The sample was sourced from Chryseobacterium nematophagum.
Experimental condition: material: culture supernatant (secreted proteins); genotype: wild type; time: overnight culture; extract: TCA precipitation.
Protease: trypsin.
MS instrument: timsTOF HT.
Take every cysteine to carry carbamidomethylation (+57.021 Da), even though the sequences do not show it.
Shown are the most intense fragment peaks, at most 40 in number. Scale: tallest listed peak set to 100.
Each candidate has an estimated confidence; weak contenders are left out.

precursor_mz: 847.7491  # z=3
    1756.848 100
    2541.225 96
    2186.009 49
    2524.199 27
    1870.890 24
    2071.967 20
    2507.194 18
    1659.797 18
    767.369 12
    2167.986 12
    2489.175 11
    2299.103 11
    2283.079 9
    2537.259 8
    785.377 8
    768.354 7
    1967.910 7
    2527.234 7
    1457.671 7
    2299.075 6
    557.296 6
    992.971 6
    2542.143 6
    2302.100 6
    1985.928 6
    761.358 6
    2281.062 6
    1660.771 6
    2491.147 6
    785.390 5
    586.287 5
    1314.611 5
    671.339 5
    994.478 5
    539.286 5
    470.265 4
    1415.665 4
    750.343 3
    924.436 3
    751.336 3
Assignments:
mz,ion
761.36,y7
924.44,y8
1314.61,y12
1415.67,y13
1659.80,y15
1756.85,y16
1870.89,y17
992.97,y18²⁺
2071.97,y19
2186.01,y20
2299.08,y21
470.27,b4
557.30,b5
671.34,b6
785.38,b7
1967.91,y18-NH3
2167.99,y20-H2O
2281.06,y21-H2O
539.29,b5-H2O
767.37,b7-H2O
768.35,b7-NH3
2541.23,p
Match: ELINSNNPPFTFGSVYHGGTYAR - secure, 99%
PTMs: none
Molecular formula: C115H165N31O35
Calculated mass: 2540.2084 Da
Mass error: +6.7 ppm
Cleavages seen: 11 of 22
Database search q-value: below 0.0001